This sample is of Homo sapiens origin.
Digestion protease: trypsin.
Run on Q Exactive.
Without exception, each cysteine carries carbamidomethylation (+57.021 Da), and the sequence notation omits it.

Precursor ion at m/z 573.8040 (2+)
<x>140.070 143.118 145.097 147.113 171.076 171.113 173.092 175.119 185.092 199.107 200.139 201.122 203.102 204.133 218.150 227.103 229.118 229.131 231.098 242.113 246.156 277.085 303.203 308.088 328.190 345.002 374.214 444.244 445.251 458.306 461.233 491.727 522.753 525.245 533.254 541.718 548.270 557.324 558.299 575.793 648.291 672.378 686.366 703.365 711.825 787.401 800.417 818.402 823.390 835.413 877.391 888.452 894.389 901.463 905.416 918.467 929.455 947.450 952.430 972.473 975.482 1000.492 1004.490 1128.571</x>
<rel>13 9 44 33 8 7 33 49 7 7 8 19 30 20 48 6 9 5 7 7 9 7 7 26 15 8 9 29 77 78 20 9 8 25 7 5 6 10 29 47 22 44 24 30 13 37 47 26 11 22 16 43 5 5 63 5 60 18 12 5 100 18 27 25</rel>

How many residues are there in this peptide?
Length: 10 residues.

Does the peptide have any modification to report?
Yes, methylation on K1.

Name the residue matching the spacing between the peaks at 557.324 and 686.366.
Measured gap 129.042 versus residue mass 129.043: a match to glutamate (E).

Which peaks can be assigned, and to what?
y1 +K at 147.113, y2 +A at 218.150, y4 +NE at 461.233, y6 +LE at 703.365, y7 +D at 818.402, y8 +S at 905.416, y9 +V at 1004.490, b4 at 444.244, b5 +L at 557.324, b6 +E at 686.366, b7 +N at 800.417, b8 +E at 929.455, b9 +A at 1000.492, y2-H2O at 200.139, y2-NH3 at 201.122, a8 at 901.463

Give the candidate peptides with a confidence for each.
{"K(me)VSDLENEAK": "probable, 90%"}

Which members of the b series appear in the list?
b4, b5, b6, b7, b8 and b9.

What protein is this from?
Laminin subunit gamma-1 (LAMC1, P11047), residues 1557 to 1566.